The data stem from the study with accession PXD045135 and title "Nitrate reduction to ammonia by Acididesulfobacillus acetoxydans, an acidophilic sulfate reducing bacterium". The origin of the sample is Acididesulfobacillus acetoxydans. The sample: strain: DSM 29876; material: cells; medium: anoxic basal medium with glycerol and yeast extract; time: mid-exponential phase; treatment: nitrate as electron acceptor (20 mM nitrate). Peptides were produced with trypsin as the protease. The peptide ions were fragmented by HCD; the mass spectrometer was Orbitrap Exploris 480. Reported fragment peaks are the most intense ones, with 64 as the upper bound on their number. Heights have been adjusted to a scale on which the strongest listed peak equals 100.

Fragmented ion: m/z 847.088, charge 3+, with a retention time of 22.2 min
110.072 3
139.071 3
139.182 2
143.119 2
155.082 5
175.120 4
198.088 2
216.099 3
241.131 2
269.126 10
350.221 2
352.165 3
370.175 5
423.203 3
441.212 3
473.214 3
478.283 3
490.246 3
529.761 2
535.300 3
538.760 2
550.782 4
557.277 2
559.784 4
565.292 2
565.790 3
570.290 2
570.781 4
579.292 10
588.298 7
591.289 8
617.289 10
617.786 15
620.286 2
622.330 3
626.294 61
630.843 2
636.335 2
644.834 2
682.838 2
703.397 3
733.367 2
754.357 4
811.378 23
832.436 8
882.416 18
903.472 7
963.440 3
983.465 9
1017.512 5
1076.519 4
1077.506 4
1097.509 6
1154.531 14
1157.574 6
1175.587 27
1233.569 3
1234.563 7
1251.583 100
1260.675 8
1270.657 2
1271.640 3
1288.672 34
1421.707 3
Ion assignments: 175.12 -> y1 +R | 490.25 -> y3 +WE | 591.29 -> y4 +T | 754.36 -> y5 +Y | 811.38 -> y6 +G | 882.42 -> y7 +A | 983.47 -> y8 +T | 1097.51 -> y9 +N | 1154.53 -> y10 +G | 1251.58 -> y11 +P | 626.29 -> y11^2 | 682.84 -> y12^2 +I | 350.22 -> b3 +VIH | 478.28 -> b4 +Q | 535.30 -> b5 +G | 703.40 -> b7 +PA | 832.44 -> b8 +E | 903.47 -> b9 +A | 1017.51 -> b10 +N | 559.78 -> b11^2 +T | 1175.59 -> b12 +G | 588.30 -> b12^2 | 1288.67 -> b13 +I | 644.83 -> b13^2 | 473.21 -> y3-NH3 | 1233.57 -> y11-H2O | 1234.56 -> y11-NH3 | 617.29 -> y11-H2O^2 | 617.79 -> y11-NH3^2 | 550.78 -> b11-H2O^2 | 1157.57 -> b12-H2O | 579.29 -> b12-H2O^2 | 1270.66 -> b13-H2O | 1271.64 -> b13-NH3 | 1260.68 -> a13 | 155.08 -> internal GP | 198.09 -> internal NT-H2O | 216.10 -> internal NT | 269.13 -> internal PGN | 370.18 -> internal PGNT | 441.21 -> internal PGNTA | 110.07 -> imm. H
ID: VIHQGPAEANTGIPGNTAGYTWER (99%)
Mods: none | Chemical formula: C111H167N33O36 | Calculated monoisotopic mass: 2538.2251 Da | Bond coverage: 19 of 23 | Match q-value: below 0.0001 | From protein: Selenium-dependent molybdenum hydroxylase system protein, YqeB (DEACI_0991, A0A8S0W765) | Species: Acididesulfobacillus acetoxydans | Neutral mass: 2538.242 Da | Residues whose order the peaks leave open: V1-H3, P6-A7, W22-E23